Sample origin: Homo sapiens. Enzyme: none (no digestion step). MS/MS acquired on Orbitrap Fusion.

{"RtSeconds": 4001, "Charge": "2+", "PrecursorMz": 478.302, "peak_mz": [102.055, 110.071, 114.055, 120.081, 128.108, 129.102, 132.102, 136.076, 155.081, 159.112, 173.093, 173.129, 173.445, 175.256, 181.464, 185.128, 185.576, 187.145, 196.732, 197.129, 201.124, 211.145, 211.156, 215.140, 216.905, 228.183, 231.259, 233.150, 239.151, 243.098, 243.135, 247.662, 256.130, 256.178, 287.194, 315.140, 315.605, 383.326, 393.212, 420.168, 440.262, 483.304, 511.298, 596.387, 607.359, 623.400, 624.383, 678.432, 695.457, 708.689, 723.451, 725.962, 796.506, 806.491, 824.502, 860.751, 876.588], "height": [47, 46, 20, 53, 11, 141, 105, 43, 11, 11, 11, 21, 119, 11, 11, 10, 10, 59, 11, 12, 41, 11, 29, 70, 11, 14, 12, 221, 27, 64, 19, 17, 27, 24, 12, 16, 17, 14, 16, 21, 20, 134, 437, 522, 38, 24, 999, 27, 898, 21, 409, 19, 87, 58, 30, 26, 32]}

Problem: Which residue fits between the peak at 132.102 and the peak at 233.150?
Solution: The gap comes to 101.048. The residue that fits is threonine (T), residue mass 101.048.

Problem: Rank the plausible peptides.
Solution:
#1 RVPSALVTL (confidence 99%)

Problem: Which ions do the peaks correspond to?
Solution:
* 132.102 = y1
* 173.129 = internal VT-CO
* 185.128 = internal AL
* 197.129 = internal VP
* 201.124 = internal VT
* 215.140 = y2-H2O
* 228.183 = a2
* 233.150 = y2
* 239.151 = b2-NH3
* 256.130 = internal PSA
* 256.178 = b2
* 440.262 = b4
* 483.304 = a5
* 511.298 = b5
* 596.387 = a6
* 607.359 = b6-NH3
* 624.383 = b6
* 695.457 = a7
* 723.451 = b7
* 796.506 = a8
* 806.491 = b8-H2O
* 824.502 = b8

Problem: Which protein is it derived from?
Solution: Protein virilizer homolog (VIRMA, Q69YN4), residues 1032 to 1040.

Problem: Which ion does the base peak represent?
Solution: mz=624.383; ion=b6; description=the first 6 residues (RVPSAL), charge 1+